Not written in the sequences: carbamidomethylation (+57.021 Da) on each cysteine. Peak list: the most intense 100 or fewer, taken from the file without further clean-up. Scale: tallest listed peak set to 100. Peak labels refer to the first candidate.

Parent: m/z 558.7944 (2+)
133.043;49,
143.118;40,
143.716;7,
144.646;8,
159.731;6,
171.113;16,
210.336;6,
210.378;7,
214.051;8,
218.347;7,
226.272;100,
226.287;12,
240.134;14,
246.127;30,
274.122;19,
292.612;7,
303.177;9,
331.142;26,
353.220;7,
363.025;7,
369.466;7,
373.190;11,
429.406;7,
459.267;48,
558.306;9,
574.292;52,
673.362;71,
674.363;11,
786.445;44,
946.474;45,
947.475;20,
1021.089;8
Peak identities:
* 303.177 = y3
* 459.267 = y5
* 574.292 = y6
* 673.362 = y7
* 786.445 = y8
* 946.474 = y9
* 171.113 = b2
* 331.142 = b3
* 143.118 = a2
* 246.127 = int. CL-28
* 274.122 = int. CL
* 373.190 = int. VCL
* 133.043 = immonium C(cam)
* 674.363 = y7 isotope
* 947.475 = y9 isotope
Possible identities:
- AVCLVDGVAGR | high
Modifications: only the fixed ones | Precursor error: -1.3 ppm | Matched intensity: 68% | Cleavages seen: 6 of 10 | Organism: Chlamydomonas reinhardtii | Residues whose order the peaks leave open: A1-V2, G7-V8, A9-R11

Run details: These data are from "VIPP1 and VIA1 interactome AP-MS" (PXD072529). Species in the dataset: Synechocystis sp. PCC 6803 and Chlamydomonas reinhardtii. Peptides were generated by digestion with trypsin. Fragmentation technique: HCD.